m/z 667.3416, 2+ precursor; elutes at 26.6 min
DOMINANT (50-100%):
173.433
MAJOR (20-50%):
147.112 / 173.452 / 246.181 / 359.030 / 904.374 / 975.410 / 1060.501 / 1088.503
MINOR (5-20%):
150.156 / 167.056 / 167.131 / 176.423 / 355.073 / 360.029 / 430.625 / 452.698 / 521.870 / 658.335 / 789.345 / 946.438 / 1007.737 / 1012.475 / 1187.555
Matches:
* (+42.01)-VGGDRFDDAIVK: doubtful, 35%
Annotation: 147.112 y1; 246.181 y2; 452.698 b8++; 658.335 precursor-H2O++; 789.345 b7; 904.374 b8; 975.410 b9; 1060.501 a10; 1088.503 b10; 1187.555 b11

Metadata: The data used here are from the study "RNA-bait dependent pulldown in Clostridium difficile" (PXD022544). Organism of origin: Clostridioides difficile 630. Sample conditions: strain: 630; material: cell lysate; extract: RNA-bait pull-down eluate (streptavidin beads). Peptides were generated by digestion with trypsin. Run on Orbitrap Fusion, fragmented with HCD.